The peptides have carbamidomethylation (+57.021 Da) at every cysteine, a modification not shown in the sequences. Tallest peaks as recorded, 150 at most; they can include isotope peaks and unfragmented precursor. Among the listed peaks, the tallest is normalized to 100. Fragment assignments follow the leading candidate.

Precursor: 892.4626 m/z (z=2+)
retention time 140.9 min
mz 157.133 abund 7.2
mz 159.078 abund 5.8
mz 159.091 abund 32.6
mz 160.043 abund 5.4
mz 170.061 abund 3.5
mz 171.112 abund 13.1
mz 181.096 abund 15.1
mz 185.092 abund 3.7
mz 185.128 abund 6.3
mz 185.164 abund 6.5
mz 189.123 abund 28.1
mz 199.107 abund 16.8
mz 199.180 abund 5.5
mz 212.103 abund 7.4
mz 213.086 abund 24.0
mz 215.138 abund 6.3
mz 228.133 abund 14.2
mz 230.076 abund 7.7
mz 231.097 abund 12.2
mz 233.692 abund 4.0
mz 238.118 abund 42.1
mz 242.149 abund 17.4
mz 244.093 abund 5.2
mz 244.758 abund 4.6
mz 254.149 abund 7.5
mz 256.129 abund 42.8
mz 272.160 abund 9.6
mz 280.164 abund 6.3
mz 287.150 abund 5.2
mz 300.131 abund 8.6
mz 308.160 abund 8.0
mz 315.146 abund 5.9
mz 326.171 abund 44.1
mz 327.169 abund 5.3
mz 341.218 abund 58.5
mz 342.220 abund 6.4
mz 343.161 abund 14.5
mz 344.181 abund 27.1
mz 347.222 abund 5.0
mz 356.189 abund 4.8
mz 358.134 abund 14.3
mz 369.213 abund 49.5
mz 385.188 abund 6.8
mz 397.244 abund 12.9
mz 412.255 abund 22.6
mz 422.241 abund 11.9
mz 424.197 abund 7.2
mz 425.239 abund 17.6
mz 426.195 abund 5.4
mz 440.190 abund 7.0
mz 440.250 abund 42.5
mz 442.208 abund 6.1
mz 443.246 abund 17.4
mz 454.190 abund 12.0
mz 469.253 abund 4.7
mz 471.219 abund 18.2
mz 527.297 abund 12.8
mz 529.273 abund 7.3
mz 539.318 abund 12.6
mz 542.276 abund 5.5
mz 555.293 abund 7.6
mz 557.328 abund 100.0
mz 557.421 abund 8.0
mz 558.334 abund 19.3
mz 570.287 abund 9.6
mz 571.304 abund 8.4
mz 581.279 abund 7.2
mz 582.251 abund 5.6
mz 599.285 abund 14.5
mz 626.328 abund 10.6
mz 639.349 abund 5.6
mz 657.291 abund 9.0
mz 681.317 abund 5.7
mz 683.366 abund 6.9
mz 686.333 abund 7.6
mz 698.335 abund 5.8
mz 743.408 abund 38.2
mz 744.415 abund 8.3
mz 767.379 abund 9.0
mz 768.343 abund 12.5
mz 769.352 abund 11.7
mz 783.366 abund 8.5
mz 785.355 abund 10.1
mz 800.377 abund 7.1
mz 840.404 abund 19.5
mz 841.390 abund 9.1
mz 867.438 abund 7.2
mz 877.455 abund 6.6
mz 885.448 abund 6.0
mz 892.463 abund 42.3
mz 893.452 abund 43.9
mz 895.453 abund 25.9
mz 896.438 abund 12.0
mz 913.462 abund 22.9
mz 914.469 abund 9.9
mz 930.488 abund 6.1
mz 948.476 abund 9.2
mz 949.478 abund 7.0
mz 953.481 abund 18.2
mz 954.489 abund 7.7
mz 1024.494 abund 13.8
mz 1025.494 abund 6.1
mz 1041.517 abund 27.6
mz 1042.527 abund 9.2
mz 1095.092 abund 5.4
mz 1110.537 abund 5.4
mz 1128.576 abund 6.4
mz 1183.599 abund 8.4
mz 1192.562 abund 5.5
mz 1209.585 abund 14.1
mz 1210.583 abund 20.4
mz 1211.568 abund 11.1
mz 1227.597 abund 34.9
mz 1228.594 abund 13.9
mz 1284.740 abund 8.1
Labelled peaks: y_6 = 557.33; y_4-H2O = 341.22; internal PTGL = 369.21; b_3-H2O = 326.17; internal PTG = 256.13; internal PTGLA = 440.25; precursor^2 = 892.46; internal PTG-H2O = 238.12; y_7 = 743.41; b_10 = 1227.60; Imm-W = 159.09; y_2 = 189.12; b_9 = 1041.52; b_3 = 344.18; b_8-H2O = 895.45; b_2-H2O = 213.09; b_8 = 913.46; b_10-H2O isotope = 1210.58; y_6 isotope = 558.33; internal QDNI = 471.22; b_4-H2O = 425.24; b_4 = 443.25; internal GLA = 242.15; internal VQD = 343.16; internal QDN = 358.13; b_10-H2O = 1209.59; b_10 isotope = 1228.59; b_9-NH3 = 1024.49; y_2-H2O = 171.11; y_6-H2O = 539.32; b_2 = 231.10; b_8-NH3 = 896.44; b_8 isotope = 914.47; internal TGL = 272.16; b_9 isotope = 1042.53; b_5 = 571.30; y_7 isotope = 744.42; b_6 = 686.33; internal TGL-H2O = 254.15; b_7 = 800.38; internal WPT = 385.19; y_4-H2O isotope = 342.22; internal WPTG = 442.21; b_9-NH3 isotope = 1025.49; internal NIQ = 356.19
Call: ETLVQDNIQWPTGLAV
Reliability: 0.99
Modifications: none | Elemental formula: C80H126N20O26 | Calculated mass: 1782.9152 Da | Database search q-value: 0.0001 | Source protein: Prolow-density lipoprotein receptor-related protein 1 (LRP1, Q07954) | Neutral mass: 1782.911 Da

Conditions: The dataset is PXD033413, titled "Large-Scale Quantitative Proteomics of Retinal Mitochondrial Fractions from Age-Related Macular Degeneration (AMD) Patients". Source organism: Homo sapiens. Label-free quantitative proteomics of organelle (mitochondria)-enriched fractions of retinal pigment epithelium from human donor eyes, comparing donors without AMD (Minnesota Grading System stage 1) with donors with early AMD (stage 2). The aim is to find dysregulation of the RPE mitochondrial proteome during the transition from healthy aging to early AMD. Conditions of this sample: material: retinal pigment epithelium, organelle-enriched fraction; clinical group: early AMD (Minnesota Grading System stage 2). The proteins had been digested by trypsin. The mass spectrometer was Orbitrap Fusion Lumos.